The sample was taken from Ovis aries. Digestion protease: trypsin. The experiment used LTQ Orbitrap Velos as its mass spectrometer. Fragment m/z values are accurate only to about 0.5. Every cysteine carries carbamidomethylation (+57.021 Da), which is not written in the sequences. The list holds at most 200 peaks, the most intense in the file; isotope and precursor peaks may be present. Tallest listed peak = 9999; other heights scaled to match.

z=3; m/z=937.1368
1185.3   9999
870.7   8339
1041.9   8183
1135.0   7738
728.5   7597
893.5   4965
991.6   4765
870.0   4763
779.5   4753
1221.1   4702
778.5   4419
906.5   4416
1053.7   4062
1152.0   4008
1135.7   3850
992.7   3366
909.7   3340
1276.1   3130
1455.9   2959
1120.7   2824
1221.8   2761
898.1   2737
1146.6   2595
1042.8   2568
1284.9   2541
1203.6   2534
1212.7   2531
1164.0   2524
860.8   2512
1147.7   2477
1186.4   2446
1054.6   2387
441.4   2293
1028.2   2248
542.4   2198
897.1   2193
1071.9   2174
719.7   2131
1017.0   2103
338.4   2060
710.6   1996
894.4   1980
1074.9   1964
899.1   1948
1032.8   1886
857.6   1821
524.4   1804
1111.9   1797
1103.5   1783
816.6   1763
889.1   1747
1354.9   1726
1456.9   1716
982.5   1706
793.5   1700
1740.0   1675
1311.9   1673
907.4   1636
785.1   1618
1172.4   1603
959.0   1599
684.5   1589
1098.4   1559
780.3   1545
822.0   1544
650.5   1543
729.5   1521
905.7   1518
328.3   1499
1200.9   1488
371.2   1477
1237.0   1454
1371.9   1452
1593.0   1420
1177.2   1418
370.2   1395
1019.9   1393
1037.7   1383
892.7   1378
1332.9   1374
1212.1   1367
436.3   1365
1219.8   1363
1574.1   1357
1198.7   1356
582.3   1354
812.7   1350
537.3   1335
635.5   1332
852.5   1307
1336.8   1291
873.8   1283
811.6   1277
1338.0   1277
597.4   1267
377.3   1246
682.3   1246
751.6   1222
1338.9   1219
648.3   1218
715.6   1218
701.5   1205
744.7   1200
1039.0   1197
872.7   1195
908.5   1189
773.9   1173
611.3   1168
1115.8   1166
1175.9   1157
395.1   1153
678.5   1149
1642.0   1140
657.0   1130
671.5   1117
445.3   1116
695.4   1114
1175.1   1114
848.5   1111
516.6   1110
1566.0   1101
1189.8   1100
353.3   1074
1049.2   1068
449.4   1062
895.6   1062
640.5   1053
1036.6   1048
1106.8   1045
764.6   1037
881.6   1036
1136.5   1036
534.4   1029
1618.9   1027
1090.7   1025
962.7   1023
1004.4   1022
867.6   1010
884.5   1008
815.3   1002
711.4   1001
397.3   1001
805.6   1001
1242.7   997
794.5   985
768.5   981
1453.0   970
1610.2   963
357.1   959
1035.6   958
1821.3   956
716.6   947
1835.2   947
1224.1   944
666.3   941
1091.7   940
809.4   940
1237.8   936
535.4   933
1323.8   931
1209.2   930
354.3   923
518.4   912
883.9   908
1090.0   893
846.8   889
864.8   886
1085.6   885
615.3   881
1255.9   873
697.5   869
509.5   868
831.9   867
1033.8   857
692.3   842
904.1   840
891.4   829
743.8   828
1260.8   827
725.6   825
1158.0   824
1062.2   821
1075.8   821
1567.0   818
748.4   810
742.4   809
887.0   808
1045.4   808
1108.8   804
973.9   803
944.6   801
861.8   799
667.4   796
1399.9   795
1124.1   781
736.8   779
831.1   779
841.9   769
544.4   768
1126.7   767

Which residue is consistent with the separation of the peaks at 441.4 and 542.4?
For a gap of 101.0, the match is threonine (T), with residue mass 101.0.

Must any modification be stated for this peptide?
No.

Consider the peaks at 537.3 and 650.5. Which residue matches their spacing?
A residue mass of 113.1, that of leucine or isoleucine (L/I), matches the observed gap of 113.2.

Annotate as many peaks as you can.
353.3 (b_4-NH3) | 377.3 (y_3) | 441.4 (b_5) | 524.4 (b_6-H2O) | 537.3 (y_4) | 542.4 (b_6) | 650.5 (y_5) | 710.6 (b_7-H2O) | 711.4 (b_7-H2O M+1) | 728.5 (b_7 or y_13²⁺) | 778.5 (y_7) | 870.0 (y_15²⁺) | 893.5 (y_8) | 894.4 (y_8 M+1) | 909.7 (b_16²⁺) | 1041.9 (y_18²⁺) | 1045.4 (b_19²⁺) | 1053.7 (b_10-H2O) | 1054.6 (b_10-H2O M+1) | 1120.7 (y_10) | 1135.0 (y_19²⁺) | 1185.3 (y_20²⁺) | 1221.1 (y_21²⁺) | 1221.8 (y_11) | 1284.9 (y_22²⁺) | 1455.9 (y_13) | 1456.9 (y_13 M+1) | 1642.0 (y_14)

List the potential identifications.
- LGAQATWTELPWPHTKVDGALCTEK (0.99)